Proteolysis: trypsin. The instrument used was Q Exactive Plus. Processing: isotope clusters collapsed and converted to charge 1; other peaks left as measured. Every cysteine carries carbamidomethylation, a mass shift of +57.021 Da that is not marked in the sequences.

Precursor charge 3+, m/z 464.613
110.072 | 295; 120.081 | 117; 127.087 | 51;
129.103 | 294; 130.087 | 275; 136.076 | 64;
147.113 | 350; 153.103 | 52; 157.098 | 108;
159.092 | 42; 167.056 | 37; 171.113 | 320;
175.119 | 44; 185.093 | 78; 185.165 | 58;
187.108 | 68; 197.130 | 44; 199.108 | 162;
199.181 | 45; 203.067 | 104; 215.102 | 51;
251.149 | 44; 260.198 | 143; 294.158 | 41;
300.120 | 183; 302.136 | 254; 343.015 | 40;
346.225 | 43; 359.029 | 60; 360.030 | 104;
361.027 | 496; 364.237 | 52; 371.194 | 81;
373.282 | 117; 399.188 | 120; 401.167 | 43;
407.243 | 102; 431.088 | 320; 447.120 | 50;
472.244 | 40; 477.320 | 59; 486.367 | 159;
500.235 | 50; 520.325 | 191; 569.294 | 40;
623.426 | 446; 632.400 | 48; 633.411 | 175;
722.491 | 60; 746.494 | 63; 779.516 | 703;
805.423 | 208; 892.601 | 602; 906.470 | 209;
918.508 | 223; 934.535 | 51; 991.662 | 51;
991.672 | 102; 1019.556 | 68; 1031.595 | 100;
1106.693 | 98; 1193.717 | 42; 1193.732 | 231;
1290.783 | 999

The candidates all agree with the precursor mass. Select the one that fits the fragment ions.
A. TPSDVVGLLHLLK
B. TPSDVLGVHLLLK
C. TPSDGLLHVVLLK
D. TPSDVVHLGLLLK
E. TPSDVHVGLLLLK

Answer: B, TPSDVLGVHLLLK. Match counts for b and y ions: 13 for A, 17 for B, 10 for C, 14 for D and 14 for E.

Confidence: 0.99
Peaks accounted for:
110.072 → immonium H
129.103 → y1-H2O
130.087 → y1-NH3
147.113 → y1
157.098 → GV internal
171.113 → a2
185.093 → PS internal
187.108 → DV-CO internal
199.108 → b2
203.067 → SD internal
215.102 → DV internal
251.149 → HL internal
260.198 → y2
294.158 → GVH internal
300.120 → PSD internal
302.136 → SDV internal
364.237 → HLL internal
373.282 → y3
399.188 → PSDV internal
401.167 → b4
407.243 → LGVH internal
472.244 → a5
477.320 → HLLL internal
486.367 → y4
500.235 → b5
569.294 → PSDVLG internal
623.426 → y5
722.491 → y6
779.516 → y7
892.601 → y8
906.470 → b9
991.662 → y9
1019.556 → b10
1106.693 → y10
1193.732 → y11
1290.783 → y12